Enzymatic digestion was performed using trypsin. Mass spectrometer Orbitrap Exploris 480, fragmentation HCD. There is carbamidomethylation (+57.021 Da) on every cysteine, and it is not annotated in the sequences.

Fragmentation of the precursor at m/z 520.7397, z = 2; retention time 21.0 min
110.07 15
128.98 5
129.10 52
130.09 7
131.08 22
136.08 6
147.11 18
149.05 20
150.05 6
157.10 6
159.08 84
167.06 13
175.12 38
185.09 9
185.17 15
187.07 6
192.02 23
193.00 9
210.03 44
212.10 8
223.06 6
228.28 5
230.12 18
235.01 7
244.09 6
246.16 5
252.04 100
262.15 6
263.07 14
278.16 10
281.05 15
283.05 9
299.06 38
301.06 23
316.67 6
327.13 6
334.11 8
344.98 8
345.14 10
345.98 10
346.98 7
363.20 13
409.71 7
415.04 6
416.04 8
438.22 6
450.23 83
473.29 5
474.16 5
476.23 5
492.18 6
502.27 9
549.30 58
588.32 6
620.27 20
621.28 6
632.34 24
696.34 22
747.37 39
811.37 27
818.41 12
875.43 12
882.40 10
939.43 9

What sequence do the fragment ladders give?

The precursor ion (m/z 520.7397, charge 2+) has a neutral mass of 1039.465 Da.

y ladder, starting at 19.018 for water plus a proton, read from the C-terminus:
y1 175.12: +156.10 = R
y2 262.15: +87.03 = S
y3 363.20: +101.05 = T
y4 450.23: +87.03 = S
y5 549.30: +99.07 = V
y6 696.34: +147.04 = M(+15.99)
y7 811.37: +115.03 = D
y8 882.40: +71.03 = A
y9 939.43: +57.03 = G
Step from the last y ion to MH+: 101.04 = T

b series read N-terminus first; origin at a proton (1.007):
b2 159.08: +158.07 = a gap that fits A + S, or G + T (order open)
b3 230.12: +71.04 = A
b4 345.14: +115.02 = D
b5 492.18: +147.04 = M(+15.99)

TGADM(ox)VSTSR, calculated mass 1039.460 Da, is the peptide that was matched.

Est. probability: 99%
Fragment assignments:
131.08 a2
159.08 b2
175.12 y1
212.10 b3-H2O
230.12 b3
244.09 internal-GAD
262.15 y2
327.13 b4-H2O
334.11 internal-ADM(ox)
345.14 b4
363.20 y3
450.23 y4
492.18 b5
549.30 y5
632.34 y6-CH4SO
696.34 y6
747.37 y7-CH4SO
811.37 y7
818.41 y8-CH4SO
875.43 y9-CH4SO
882.40 y8
939.43 y9